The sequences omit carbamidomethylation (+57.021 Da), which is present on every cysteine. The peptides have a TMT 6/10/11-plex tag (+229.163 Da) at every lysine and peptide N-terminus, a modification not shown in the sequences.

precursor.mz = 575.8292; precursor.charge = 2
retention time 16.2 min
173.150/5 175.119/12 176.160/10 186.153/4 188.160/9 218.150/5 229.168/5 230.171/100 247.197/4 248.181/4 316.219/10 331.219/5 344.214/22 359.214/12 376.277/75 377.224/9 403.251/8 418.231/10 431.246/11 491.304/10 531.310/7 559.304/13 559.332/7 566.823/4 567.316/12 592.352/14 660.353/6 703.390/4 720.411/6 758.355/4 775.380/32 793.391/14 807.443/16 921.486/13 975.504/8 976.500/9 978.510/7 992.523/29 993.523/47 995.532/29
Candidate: NSGTGEK
Conf.: fair
Peak labels: {"tag ion": 230.171, "a1": 316.219, "b1": 344.214, "y1": 376.277, "a2": 403.251, "b2": 431.246, "prec-H2O++": 566.823, "prec-NH3++": 567.316, "y5-NH3": 703.390, "y5": 720.411, "b6-NH3": 758.355, "b6": 775.380, "y6": 807.443}

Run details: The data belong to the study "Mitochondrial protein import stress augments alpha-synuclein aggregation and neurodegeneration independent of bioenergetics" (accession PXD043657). Species: Mus musculus. Experimental condition: material: spinal cord, Triton X-100 insoluble fraction; extract: 0.5% Triton X-100 insoluble fraction. The peptides result from digestion with trypsin. MS used: Orbitrap Fusion Lumos.